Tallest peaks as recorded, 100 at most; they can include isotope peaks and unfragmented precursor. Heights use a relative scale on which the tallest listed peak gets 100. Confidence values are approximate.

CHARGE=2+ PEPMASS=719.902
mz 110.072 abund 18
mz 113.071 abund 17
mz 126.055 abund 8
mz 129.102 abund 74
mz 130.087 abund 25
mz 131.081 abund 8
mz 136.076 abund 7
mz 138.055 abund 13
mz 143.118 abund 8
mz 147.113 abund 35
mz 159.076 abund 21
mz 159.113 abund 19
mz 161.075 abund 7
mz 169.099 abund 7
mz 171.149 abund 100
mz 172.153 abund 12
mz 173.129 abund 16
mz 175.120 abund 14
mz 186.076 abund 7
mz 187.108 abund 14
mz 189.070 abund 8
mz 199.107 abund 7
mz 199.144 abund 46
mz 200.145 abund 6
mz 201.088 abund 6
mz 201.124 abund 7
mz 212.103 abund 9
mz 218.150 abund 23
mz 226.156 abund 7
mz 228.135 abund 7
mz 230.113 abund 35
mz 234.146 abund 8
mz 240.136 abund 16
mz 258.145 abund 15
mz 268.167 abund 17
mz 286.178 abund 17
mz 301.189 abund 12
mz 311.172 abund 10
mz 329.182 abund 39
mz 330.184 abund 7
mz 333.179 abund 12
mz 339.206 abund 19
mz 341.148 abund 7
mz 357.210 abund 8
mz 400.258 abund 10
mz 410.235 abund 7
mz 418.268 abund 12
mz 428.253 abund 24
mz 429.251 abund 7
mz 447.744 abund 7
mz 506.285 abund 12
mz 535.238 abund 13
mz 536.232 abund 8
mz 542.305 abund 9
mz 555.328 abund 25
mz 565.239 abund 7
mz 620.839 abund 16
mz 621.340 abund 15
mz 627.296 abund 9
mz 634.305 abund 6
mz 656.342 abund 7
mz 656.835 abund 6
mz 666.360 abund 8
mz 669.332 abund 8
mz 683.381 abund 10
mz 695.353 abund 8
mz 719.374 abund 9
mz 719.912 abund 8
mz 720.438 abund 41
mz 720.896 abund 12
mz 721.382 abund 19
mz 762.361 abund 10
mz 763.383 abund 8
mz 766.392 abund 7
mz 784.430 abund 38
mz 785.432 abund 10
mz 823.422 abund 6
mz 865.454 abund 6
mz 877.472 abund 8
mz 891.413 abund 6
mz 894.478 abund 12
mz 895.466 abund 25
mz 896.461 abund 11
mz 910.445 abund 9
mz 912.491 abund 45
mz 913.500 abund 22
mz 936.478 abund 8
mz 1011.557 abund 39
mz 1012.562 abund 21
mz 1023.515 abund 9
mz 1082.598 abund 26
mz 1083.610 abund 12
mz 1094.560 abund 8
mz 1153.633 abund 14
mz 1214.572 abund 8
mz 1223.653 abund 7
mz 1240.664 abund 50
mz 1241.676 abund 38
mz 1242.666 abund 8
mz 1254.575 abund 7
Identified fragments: 110.072 is imm. H | 129.102 is y1-H2O | 130.087 is y1-NH3 | 131.081 is internal SA-CO | 147.113 is y1 | 159.076 is internal SA | 159.113 is internal VS-CO | 169.099 is internal VS-H2O | 171.149 is a2 | 172.153 is a2 iso1 | 187.108 is internal VS | 199.144 is b2 | 201.124 is y2-NH3 | 212.103 is internal QT-H2O | 218.150 is y2 | 228.135 is internal VQ | 230.113 is internal QT | 240.136 is internal VSA-H2O | 258.145 is internal VSA | 268.167 is b3-H2O | 286.178 is b3 | 311.172 is internal VQT-H2O | 329.182 is internal VQT | 330.184 is internal VQT iso1 | 339.206 is b4-H2O | 357.210 is b4 | 400.258 is y4-H2O | 410.235 is b5-H2O | 418.268 is y4 | 428.253 is b5 | 447.744 is y8-H2O 2+ | 506.285 is y9 2+ | 555.328 is y5 | 620.839 is y12 2+ | 621.340 is y12 2+ iso1 | 666.360 is y6-NH3 | 683.381 is y6 | 784.430 is y7 | 785.432 is y7 iso1 | 894.478 is y8-H2O | 895.466 is y8-NH3 | 912.491 is y8 | 913.500 is y8 iso1 | 1011.557 is y9 | 1012.562 is y9 iso1 | 1082.598 is y10 | 1083.610 is y10 iso1 | 1153.633 is y11 | 1223.653 is y12-NH3 | 1240.664 is y12 | 1241.676 is y12 iso1
Proposed peptide: VVSAAVQTQHSIAK
Confidence: high, 99%
Modifications: none | Formula: C62H107N19O20 | Calculated mass: 1437.7940 Da | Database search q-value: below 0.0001 | Measured neutral mass: 1437.789 Da | Order not shown by the fragments: S11-I12

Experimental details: The biological material was derived from Oryctolagus cuniculus. Experimental condition: material: brain-derived extracellular vesicles. The peptides result from digestion with trypsin. Recorded on Orbitrap Exploris 240.